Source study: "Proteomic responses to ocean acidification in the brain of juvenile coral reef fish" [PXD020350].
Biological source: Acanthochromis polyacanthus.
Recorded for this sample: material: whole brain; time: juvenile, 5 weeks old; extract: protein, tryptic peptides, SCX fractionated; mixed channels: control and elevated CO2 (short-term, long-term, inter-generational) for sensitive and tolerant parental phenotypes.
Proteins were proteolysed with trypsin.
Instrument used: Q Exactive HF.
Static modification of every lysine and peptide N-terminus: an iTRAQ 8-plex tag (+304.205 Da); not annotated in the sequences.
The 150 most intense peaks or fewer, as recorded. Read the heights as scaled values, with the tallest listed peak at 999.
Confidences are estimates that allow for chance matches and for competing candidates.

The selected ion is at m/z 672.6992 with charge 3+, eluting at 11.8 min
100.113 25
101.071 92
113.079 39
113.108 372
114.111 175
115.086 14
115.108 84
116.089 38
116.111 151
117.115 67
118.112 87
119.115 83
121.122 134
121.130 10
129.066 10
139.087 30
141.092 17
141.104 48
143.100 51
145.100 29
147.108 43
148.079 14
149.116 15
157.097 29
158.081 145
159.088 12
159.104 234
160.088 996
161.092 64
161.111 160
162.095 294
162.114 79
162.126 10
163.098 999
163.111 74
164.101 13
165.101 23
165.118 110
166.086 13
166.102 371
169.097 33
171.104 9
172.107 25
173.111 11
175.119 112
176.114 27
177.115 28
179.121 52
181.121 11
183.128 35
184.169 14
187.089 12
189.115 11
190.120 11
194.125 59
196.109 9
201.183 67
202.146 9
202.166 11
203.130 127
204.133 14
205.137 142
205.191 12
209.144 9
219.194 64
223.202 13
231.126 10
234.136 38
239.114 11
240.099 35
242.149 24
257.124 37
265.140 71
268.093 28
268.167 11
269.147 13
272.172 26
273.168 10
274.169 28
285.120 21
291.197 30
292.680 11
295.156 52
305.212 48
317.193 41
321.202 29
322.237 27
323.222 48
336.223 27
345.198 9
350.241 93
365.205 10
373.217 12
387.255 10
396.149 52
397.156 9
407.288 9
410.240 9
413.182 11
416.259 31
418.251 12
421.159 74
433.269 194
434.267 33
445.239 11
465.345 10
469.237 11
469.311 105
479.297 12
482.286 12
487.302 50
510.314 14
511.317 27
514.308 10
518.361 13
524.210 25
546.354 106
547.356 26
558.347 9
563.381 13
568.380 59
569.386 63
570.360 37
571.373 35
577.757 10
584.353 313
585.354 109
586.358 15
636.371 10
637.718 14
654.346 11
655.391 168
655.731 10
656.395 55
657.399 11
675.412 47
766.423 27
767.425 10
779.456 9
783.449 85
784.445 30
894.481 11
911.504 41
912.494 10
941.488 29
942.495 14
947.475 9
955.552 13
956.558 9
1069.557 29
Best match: QLQSTDQQQAPAVAAR (confident, 99%)
PTMs: only the fixed ones
Elemental formula: C77[13C]7H142N27[15N]O29
Calculated monoisotopic mass: 2015.0703 Da
Precursor error: +2.7 ppm
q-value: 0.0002
Neutral mass: 2015.076 Da
Fragment matches:
101.071,imm. Q
113.108,reporter
114.111,reporter
115.108,reporter
116.111,reporter
117.115,reporter
118.112,reporter
119.115,reporter
121.122,reporter
175.119,y1
292.680,y6++
305.212,tag ion
317.193,y3
416.259,y4
433.269,b1
487.302,y5
518.361,a2
546.354,b2
547.356,b2 13C
584.353,y6
585.354,y6 13C
586.358,y6 13C2
655.391,y7
656.395,y7 13C
657.399,y7 13C2
766.423,y8-NH3
767.425,y8-NH3 13C
783.449,y8
894.481,y9-NH3
911.504,y9